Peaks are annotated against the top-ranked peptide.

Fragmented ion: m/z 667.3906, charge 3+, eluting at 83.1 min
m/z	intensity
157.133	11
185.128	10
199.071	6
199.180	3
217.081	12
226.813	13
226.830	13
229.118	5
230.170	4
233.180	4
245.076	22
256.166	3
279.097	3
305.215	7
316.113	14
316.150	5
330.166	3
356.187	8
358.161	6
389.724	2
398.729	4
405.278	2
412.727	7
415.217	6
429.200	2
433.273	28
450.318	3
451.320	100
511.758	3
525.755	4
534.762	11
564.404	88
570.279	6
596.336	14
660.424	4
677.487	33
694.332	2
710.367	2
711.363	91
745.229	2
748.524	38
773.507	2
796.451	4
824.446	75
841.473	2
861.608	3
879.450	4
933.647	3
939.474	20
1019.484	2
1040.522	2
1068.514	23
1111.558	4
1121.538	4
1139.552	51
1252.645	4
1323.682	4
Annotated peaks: 451.320 y1, 564.404 y2, 677.487 y3, 748.524 y4, 861.608 y5, 433.273 b1, 596.336 b2, 711.363 b3, 824.446 b4, 939.474 b5, 1068.514 b6, 1139.552 b7, 1252.645 b8, 1323.682 b9, 694.332 b3-NH3, 1121.538 b7-H2O, 405.278 a1, 796.451 a4, 1040.522 a6, 1111.558 a7, 157.133 AI-CO internal, 185.128 AI internal, 217.081 N[Deamidated]E-CO internal, 229.118 DI internal, 245.076 N[Deamidated]E internal, 256.166 AIA internal, 279.097 YD internal, 316.113 N[Deamidated]EA internal, 358.161 IN[Deamidated]E internal, 429.200 IN[Deamidated]EA internal, 305.215 whole tag
Peptide call: [TMTpro]-QYDIN[Deamidated]EAIALLK[TMTpro] - secure, 99%
PTMs: a TMTpro tag on the N-terminus, deamidation on N5 and a TMTpro tag on K12
Formula: C79[13C]14H152N16[15N]4O27
Calculated monoisotopic mass: 1999.1487 Da
Mass error: +0.6 ppm
Bond coverage: 11 of 11
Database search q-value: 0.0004
Neutral mass: 1999.150 Da

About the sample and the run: Digestion protease: trypsin. The mass spectrometer used for acquisition was Orbitrap Fusion Lumos.